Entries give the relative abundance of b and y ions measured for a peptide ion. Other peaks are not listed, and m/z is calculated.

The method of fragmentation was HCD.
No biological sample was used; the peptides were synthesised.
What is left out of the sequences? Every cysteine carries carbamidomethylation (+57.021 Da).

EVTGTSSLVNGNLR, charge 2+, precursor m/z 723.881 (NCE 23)
175.119	130	y1
229.118	310	b2
288.203	90	y2
330.166	160	b3
387.187	60	b4
402.246	60	y3
459.267	310	y4
480.267	10	y9++
488.235	170	b5
530.791	60	y10++
559.302	20	y11++
573.310	999	y5
575.267	80	b6
609.826	959	y12++
659.360	40	y13++
662.299	60	b7
672.379	959	y6
775.383	110	b8
785.463	460	y7
872.495	699	y8
874.452	120	b9
959.527	979	y9
988.495	50	b10
1045.516	20	b11
1060.575	250	y10
1117.596	480	y11
1159.559	10	b12
1218.644	500	y12
1272.643	20	b13

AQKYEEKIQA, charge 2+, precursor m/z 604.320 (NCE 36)
200.103	999	b2
218.114	230	y2
328.198	80	b3
331.198	80	y3
439.224	20	b7++
459.293	160	y4
491.261	200	b4
495.766	40	b8++
504.772	150	y8++
559.796	70	b9++
568.801	30	y9++
588.335	130	y5
620.304	100	b5
717.378	130	y6
749.346	140	b6
877.441	80	b7
880.441	200	y7
990.525	80	b8
1008.536	220	y8

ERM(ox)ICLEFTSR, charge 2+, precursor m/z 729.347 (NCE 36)
175.119	731	y1
262.151	134	y2
286.151	329	b2
363.199	146	y3
510.267	658	y4
639.310	536	y5
642.292	110	b10++
664.826	146	y10++
752.394	426	y6
819.385	61	b6
912.424	999	y7
948.428	171	b7
1025.508	524	y8